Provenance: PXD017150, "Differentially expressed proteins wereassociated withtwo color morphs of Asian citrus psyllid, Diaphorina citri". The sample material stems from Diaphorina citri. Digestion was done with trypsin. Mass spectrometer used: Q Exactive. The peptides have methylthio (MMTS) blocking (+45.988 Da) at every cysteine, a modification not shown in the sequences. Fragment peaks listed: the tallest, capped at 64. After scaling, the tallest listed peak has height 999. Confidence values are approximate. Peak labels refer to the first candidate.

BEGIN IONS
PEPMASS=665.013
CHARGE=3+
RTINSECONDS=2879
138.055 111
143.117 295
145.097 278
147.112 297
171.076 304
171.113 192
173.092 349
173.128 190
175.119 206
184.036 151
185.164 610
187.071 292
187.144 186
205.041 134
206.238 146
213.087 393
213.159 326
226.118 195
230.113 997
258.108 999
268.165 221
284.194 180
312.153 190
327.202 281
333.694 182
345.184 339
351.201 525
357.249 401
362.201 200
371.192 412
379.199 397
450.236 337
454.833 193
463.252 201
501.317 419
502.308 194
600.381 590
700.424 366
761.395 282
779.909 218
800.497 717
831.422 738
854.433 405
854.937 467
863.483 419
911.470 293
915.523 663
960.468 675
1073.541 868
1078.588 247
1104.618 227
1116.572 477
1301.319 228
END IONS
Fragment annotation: y1 +R at 175.119; y4 +NLV at 501.317; y5 +V at 600.381; y7 +SI at 800.497; y8 +N(deam) at 915.523; y9 +Y at 1078.588; y13^2 at 761.395; y15^2 +GE at 854.433; b2 +AT at 173.092; b3-18 at 268.165; a2 at 145.097; internal GEA at 258.108; internal IVN at 327.202; internal LGEA at 371.192; y15^2 iso1 at 854.937
Ranking:
1. ATLGEADKEYN(deam)SIVNLVR [confident]
Modifications: deamidation on N11; Molecular formula: C86H141N23O31; Theoretical neutral mass: 1992.0164 Da; Matched intensity: 34%; Bond coverage: 9 of 17; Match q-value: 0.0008; Neutral mass: 1992.017 Da